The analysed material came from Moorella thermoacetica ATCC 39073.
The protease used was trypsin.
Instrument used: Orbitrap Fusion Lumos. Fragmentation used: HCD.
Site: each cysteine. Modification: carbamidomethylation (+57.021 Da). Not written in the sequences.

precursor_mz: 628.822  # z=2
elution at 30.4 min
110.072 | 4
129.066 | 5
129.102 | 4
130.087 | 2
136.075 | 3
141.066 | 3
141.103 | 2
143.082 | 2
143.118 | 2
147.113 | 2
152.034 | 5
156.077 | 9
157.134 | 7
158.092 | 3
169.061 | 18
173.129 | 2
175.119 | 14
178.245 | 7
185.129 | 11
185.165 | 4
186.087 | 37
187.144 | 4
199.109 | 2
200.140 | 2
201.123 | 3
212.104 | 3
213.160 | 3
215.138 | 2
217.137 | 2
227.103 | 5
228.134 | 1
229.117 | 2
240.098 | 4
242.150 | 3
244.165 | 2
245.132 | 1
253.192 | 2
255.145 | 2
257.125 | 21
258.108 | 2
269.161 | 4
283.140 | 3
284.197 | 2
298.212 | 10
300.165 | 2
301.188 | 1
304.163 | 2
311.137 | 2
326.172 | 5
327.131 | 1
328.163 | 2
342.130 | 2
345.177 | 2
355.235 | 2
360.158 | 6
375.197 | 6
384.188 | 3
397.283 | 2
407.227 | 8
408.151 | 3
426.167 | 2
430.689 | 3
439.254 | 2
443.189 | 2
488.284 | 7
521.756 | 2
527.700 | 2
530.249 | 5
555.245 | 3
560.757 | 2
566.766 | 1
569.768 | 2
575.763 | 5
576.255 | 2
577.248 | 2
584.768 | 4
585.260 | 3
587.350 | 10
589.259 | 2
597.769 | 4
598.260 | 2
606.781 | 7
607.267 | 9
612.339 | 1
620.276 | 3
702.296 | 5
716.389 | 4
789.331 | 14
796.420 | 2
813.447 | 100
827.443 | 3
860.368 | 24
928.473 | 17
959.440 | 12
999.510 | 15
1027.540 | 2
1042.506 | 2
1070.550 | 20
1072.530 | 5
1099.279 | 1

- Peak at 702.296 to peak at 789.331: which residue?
  Delta = 87.035; match: serine (S) (residue mass 87.032).

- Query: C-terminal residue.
  Arginine, i.e. R.

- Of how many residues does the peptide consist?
  Its length is 12 residues.

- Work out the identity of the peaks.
  860.368: y8, 789.331: y7, 175.119: y1, 959.440: y9, 185.129: b2, 298.212: b3, 157.134: a2, 530.249: y4, 1072.530: y10, 702.296: y6, 110.072: imm H, 158.092: y1-NH3, 430.689: y8 2+, 397.283: b4, 284.197: LVA internal

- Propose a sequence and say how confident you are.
  ALLVASGDMSHR [90%]

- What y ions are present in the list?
  y1, y4, y6, y7, y8, y9 and y10.